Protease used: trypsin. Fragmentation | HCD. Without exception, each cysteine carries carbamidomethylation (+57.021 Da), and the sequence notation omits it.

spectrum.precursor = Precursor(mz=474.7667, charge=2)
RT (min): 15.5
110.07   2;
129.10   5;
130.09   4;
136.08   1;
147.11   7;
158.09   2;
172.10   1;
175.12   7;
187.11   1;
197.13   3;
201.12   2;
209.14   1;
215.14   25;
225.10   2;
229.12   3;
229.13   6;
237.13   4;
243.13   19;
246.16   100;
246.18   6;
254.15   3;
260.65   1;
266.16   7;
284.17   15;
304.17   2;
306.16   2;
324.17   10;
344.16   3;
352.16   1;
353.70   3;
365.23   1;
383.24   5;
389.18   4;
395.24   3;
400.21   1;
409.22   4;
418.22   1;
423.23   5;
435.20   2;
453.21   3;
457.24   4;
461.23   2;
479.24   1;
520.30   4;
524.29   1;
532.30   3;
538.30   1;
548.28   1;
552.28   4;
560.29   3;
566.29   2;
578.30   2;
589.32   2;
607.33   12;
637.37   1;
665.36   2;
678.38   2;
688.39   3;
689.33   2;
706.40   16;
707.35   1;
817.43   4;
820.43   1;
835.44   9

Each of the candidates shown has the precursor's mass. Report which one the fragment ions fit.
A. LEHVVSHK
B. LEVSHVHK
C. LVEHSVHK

B (LEVSHVHK).

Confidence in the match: very high
What each peak is: 147.11: y(1), 284.17: y(2), 383.24: y(3), 520.30: y(4), 260.65: y(4)++, 607.33: y(5), 304.17: y(5)++, 706.40: y(6), 353.70: y(6)++, 835.44: y(7), 418.22: y(7)++, 243.13: b(2), 566.29: b(5), 665.36: b(6), 129.10: y(1)-H2O, 130.09: y(1)-NH3, 266.16: y(2)-H2O, 365.23: y(3)-H2O, 589.32: y(5)-H2O, 688.39: y(6)-H2O, 817.43: y(7)-H2O, 409.22: y(7)-H2O++, 548.28: b(5)-H2O, 215.14: a(2), 538.30: a(5), 637.37: a(6), 306.16: int. VSH-H2O, 324.17: int. VSH, 423.23: int. VSHV, 453.21: int. EVSH, 461.23: int. SHVH, 110.07: immonium H